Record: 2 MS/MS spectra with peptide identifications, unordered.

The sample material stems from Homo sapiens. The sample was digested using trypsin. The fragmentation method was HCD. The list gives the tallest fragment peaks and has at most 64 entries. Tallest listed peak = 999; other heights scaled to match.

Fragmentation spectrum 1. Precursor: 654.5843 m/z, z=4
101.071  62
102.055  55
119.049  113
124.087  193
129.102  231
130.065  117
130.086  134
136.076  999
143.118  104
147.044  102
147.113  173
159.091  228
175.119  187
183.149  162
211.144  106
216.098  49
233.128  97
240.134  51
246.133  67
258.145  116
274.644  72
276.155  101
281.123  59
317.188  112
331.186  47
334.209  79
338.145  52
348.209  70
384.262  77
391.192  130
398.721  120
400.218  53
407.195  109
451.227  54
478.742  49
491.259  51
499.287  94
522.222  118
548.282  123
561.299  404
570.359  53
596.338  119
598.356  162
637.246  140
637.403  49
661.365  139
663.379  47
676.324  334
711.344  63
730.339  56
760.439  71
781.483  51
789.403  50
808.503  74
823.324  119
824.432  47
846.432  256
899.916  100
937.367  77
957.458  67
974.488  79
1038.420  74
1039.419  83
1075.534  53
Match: [Carbamyl]-GILTLKYPIEHGIVTNWDDMEK (0.90)
Molecular formula: C118H183N29O36S
Labelled peaks: [(147.113, "y1"), (276.155, "y2"), (407.195, "y3"), (522.222, "y4"), (637.246, "y5"), (823.324, "y6"), (937.367, "y7"), (1038.420, "y8"), (129.102, "y1-H2O"), (130.086, "y1-NH3"), (258.145, "y2-H2O"), (102.055, "immonium E"), (136.076, "immonium Y"), (159.091, "immonium W"), (1039.419, "y8 13C")]
Likely co-fragmented peptide: VDKGVVPLAGTDGETTTQGLDGLSER, charge 4, m/z 654.58; its peaks: y1 175.119, y3 391.192, b4 400.218, b5 499.287, y5 561.299, b6 598.356, y6 676.324, y7 789.403, y8 846.432, y9 974.488, y10 1075.534

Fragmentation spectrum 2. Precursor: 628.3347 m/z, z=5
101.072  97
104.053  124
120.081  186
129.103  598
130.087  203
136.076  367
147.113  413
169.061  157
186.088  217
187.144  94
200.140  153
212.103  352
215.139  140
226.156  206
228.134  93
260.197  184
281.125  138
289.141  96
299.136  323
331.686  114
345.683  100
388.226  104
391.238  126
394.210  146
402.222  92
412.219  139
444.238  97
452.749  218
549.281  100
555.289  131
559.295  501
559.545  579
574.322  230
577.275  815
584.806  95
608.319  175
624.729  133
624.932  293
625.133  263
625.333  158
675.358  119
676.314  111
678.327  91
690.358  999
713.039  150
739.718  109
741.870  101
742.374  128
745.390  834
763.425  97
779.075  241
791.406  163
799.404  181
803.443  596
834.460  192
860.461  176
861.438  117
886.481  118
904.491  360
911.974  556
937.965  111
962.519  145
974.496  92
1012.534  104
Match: QRYEILTPNSIPKGFMDGKQAC[Carbamidomethyl]VLMIK (0.99)
Molecular formula: C139H229N37O39S3
Source protein: Myosin-9 (MYH9, P35579)
Species: Homo sapiens
Labelled peaks: [(147.113, "y1"), (260.197, "y2"), (391.238, "y3"), (763.425, "y6"), (834.460, "y7"), (962.519, "y8"), (574.322, "y10++"), (799.404, "y14++"), (911.974, "y16++"), (608.319, "y16+++"), (713.039, "y19+++"), (745.390, "y20+++"), (779.075, "y21+++"), (577.275, "b4"), (289.141, "b4++"), (690.358, "b5"), (345.683, "b5++"), (803.443, "b6"), (402.222, "b6++"), (904.491, "b7"), (452.749, "b7++"), (129.103, "y1-H2O"), (130.087, "y1-NH3"), (886.481, "b7-H2O"), (444.238, "b7-NH3++"), (101.072, "a1"), (549.281, "a4"), (624.729, "precursor-H2O^5"), (624.932, "precursor-NH3^5"), (187.144, "internal LT-CO"), (212.103, "internal PN"), (215.139, "internal LT"), (226.156, "internal PK"), (281.125, "internal PNS-H2O"), (299.136, "internal PNS"), (412.219, "internal PNSI"), (676.314, "internal PKGFMD"), (104.053, "immonium M"), (120.081, "immonium F"), (136.076, "immonium Y"), (625.133, "precursor-NH3^5 13C"), (625.333, "precursor-NH3^5 13C2")]